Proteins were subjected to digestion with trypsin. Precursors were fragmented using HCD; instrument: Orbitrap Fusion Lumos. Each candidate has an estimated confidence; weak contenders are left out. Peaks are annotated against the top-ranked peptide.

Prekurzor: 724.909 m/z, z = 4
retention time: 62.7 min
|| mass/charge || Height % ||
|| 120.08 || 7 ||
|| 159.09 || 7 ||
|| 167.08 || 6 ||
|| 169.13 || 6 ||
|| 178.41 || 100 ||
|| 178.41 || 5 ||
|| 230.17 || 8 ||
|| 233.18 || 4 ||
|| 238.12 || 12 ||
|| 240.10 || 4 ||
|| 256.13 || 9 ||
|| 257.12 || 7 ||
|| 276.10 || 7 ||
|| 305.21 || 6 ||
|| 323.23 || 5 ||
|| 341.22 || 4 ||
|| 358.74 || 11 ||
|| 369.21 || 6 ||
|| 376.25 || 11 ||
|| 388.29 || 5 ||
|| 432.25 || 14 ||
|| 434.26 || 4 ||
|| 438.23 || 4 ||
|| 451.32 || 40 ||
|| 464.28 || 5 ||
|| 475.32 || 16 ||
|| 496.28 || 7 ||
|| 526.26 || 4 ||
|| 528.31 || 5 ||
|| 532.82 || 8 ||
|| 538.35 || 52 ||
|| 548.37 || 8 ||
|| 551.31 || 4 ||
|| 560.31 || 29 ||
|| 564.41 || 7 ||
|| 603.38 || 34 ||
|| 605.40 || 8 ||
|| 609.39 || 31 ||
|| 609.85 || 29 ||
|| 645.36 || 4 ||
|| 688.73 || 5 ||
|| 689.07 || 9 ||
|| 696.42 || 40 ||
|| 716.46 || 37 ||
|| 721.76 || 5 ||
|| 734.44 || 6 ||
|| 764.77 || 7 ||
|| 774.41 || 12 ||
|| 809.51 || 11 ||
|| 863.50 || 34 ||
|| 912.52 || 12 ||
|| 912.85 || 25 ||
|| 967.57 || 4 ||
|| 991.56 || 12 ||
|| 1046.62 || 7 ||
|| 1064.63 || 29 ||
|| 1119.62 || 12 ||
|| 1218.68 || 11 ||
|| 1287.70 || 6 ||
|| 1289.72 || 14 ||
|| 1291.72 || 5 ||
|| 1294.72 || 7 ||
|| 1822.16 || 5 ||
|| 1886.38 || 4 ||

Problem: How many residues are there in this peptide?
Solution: 23 amino acid residues.

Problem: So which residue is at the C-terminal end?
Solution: Residue: lysine (K).

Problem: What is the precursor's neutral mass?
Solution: M = (m/z − 1.00728) × 4 = 2895.607 Da.

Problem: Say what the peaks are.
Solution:
y(1) 451.32
y(2) 538.35
y(3) 609.39
y(4) 696.42
y(5) 809.51
y(7) 967.57
y(8) 1064.63
y(8)²⁺ 532.82
b(1) 376.25
b(2) 475.32
b(3) 603.38
b(4) 716.46
b(5) 863.50
b(6) 991.56
b(7) 1119.62
b(8) 1218.68
b(9) 1289.72
y(8)-H2O 1046.62
internal-PSA-H2O 238.12
internal-PSA 256.13
internal-QQ 257.12
internal-M(+15.99)Q 276.10
internal-VQL 341.22
internal-LPSA 369.21
whole tag 305.21

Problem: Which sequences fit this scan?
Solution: (+304.21)-AVQLM(+15.99)QQVASNGATLPSALSASK(+304.21) (99%)

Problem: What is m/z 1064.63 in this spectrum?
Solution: m/z 1064.63 is identified as y(8), representing the last 8 residues (PSALSASK), charge 1+.